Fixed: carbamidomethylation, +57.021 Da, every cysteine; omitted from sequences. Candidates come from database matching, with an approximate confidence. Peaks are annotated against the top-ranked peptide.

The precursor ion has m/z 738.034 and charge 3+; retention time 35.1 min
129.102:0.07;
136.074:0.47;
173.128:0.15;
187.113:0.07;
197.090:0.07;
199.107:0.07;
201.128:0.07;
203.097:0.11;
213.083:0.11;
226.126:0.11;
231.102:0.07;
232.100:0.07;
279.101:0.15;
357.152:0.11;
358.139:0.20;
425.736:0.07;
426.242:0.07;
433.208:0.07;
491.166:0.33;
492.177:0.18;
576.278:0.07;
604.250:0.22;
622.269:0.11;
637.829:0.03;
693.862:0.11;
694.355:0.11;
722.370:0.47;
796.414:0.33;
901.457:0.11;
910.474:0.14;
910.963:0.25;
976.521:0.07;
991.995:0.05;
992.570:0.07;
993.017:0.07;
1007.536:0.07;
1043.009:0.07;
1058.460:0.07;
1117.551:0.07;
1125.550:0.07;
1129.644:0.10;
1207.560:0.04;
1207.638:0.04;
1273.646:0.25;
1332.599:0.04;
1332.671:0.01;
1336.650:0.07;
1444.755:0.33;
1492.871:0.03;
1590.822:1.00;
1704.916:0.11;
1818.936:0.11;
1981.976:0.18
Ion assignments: y7++ at 425.74, y10 at 1273.65, y11++ at 693.86, y12++ at 722.37, y13 at 1590.82, y15 at 1818.94, y16 at 1981.98, b5 at 622.27, y15-NH3++ at 901.46, b2-H2O at 213.08, b5-H2O at 604.25, int. DLFG at 433.21, immonium Y at 136.07, y7++ isotope at 426.24
Top candidate: ETYDLFGIFFEGHPDLRR
Confidence in the match: very likely, 90%
Modified residues: none | Theoretical neutral mass: 2211.0749 Da | Matched intensity: 45% | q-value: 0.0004 | Observed mass: 2211.080 Da

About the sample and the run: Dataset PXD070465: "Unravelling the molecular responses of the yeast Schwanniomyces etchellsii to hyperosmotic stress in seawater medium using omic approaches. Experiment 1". Recorded for this sample: organism: Schwanniomyces etchellsii; strain: CECT 11406; material: yeast cells. The digestion used trypsin. Mass spectrometer: TripleTOF 6600+.